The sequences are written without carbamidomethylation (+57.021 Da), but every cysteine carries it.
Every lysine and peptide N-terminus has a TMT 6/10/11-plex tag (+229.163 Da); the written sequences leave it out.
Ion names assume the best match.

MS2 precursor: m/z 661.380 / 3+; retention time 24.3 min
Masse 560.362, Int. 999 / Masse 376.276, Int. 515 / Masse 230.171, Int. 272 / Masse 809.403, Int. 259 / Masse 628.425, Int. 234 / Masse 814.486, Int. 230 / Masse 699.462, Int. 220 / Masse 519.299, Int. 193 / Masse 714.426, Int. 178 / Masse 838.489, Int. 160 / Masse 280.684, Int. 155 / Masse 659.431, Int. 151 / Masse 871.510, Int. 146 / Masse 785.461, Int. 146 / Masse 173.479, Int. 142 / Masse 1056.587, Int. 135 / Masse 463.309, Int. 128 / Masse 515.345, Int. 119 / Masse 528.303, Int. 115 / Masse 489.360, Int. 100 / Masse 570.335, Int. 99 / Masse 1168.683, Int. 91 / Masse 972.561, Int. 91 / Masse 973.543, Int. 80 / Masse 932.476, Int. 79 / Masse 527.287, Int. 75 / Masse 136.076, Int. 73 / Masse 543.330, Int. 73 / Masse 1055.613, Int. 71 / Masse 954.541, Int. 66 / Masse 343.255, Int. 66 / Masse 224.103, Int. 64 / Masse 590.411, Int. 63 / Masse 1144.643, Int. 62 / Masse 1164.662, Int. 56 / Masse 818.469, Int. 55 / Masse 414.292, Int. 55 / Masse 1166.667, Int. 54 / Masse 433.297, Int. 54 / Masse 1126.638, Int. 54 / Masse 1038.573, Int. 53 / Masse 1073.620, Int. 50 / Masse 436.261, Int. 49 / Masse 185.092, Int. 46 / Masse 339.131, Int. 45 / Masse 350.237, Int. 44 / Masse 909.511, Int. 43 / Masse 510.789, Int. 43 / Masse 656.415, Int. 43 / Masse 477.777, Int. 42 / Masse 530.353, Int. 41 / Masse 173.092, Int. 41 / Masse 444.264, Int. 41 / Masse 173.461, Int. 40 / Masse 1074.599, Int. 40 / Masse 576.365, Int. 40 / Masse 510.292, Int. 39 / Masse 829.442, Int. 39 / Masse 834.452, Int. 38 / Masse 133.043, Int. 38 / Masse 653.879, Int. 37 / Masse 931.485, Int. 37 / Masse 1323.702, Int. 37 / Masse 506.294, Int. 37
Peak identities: -
Assignment: not identified

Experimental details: This one is from Chlamydomonas reinhardtii. The sample: material: extracellular vesicles from culture medium. Digestion of the proteins employed trypsin. Fragment spectra were generated by HCD and measured on Orbitrap Fusion.